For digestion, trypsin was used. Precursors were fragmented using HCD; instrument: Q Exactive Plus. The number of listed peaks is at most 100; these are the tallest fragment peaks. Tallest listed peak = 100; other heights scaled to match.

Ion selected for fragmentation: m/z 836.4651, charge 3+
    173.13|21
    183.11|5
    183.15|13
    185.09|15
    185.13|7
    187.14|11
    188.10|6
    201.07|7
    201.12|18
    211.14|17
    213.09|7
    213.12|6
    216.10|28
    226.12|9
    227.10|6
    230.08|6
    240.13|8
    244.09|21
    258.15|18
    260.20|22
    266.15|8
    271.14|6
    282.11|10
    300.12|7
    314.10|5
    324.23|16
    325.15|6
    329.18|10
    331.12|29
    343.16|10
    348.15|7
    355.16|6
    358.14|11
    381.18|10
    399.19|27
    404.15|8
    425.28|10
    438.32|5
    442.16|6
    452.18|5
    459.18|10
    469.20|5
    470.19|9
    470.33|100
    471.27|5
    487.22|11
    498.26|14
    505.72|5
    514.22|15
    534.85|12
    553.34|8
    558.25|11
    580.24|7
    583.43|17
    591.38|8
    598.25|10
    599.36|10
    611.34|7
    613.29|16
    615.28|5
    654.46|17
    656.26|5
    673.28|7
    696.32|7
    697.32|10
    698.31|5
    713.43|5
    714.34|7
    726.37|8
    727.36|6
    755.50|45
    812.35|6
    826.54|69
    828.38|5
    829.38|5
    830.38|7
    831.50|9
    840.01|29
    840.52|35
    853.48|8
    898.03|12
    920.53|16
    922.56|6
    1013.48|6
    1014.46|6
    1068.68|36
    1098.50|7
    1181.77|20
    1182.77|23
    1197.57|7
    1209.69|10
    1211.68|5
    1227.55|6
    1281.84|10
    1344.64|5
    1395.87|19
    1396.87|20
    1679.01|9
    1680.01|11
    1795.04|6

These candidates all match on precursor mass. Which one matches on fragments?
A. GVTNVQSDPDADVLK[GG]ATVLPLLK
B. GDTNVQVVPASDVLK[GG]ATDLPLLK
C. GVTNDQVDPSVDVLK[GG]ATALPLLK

C fits best. b and y ions with a match: 6 for A, 7 for B and 20 for C.

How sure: 99%
Assignments: 173.13 -> internal-VT-CO | 183.11 -> internal-VT-H2O | 183.15 -> internal-LP-CO | 185.09 -> internal-PS | 185.13 -> internal-AL | 187.14 -> y3++ | 188.10 -> internal-TN-CO | 201.12 -> internal-VT | 211.14 -> internal-LP | 213.09 -> internal-DP | 216.10 -> internal-TN | 230.08 -> internal-ND | 240.13 -> b3-H2O | 244.09 -> internal-DQ | 258.15 -> b3 | 260.20 -> y2 | 282.11 -> internal-DPS-H2O | 300.12 -> internal-DPS | 324.23 -> internal-LPL | 331.12 -> internal-TND | 343.16 -> internal-DQV | 355.16 -> b4-NH3 | 358.14 -> internal-NDQ | 399.19 -> internal-VDPS | 459.18 -> internal-TNDQ | 469.20 -> b5-H2O | 470.19 -> b5-NH3 | 470.33 -> y4 | 487.22 -> b5 | 498.26 -> internal-PSVDV | 534.85 -> y9++ | 583.43 -> y5 | 591.38 -> y10++ | 598.25 -> b6-NH3 | 611.34 -> internal-PSVDVL | 615.28 -> b6 | 654.46 -> y6 | 696.32 -> b7-H2O | 697.32 -> b7-NH3 | 714.34 -> b7 | 755.50 -> y7 | 812.35 -> b8-NH3 | 826.54 -> y8 | 829.38 -> b8 | 831.50 -> y15-NH3++ | 840.01 -> y15++ | 1068.68 -> y9 | 1181.77 -> y10 | 1182.77 -> y10 M+1 | 1227.55 -> b12 | 1395.87 -> y12 | 1396.87 -> y12 M+1 | 1679.01 -> y15 | 1680.01 -> y15 M+1